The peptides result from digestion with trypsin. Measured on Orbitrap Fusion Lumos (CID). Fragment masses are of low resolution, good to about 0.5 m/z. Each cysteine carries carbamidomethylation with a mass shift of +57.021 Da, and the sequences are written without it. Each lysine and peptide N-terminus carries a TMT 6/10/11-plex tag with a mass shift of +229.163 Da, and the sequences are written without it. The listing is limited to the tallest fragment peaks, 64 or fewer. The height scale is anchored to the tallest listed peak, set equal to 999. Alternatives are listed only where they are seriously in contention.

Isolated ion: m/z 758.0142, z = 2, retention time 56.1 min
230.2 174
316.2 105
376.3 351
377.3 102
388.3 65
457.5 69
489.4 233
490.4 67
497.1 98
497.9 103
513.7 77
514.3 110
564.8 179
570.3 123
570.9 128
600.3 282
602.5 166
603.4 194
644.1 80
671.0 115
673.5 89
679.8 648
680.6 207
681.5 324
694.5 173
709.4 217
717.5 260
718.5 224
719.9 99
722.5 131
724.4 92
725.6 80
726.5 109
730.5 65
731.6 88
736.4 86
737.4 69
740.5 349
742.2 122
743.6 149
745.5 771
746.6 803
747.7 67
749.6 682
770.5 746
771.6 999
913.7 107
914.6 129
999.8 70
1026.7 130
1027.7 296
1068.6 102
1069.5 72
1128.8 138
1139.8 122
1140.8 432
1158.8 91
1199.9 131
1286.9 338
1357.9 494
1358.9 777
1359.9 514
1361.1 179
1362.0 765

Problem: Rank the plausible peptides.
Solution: SAKPALLK
Assignment confidence: secure

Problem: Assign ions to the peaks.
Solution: {"745.5": "b_3", "770.5": "y_5", "376.3": "y_1", "717.5": "a_3", "489.4": "y_2", "564.8": "y_6²⁺", "602.5": "y_3", "1026.7": "b_6", "1139.8": "b_7", "913.7": "b_5", "377.3": "y_1 isotope", "673.5": "y_4", "457.5": "b_5²⁺", "490.4": "y_2 isotope", "388.3": "b_2"}

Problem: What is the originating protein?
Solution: Integrin beta-4 (ITGB4, P16144), residues 893 to 900.

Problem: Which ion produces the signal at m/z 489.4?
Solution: Ion: y_2. m/z: 489.4. Corresponds to the last 2 residues (LK), charge 1+.

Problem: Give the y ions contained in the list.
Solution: y1, y2, y3, y4, y5 and y6.

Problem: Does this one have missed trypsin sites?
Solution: Count: 0.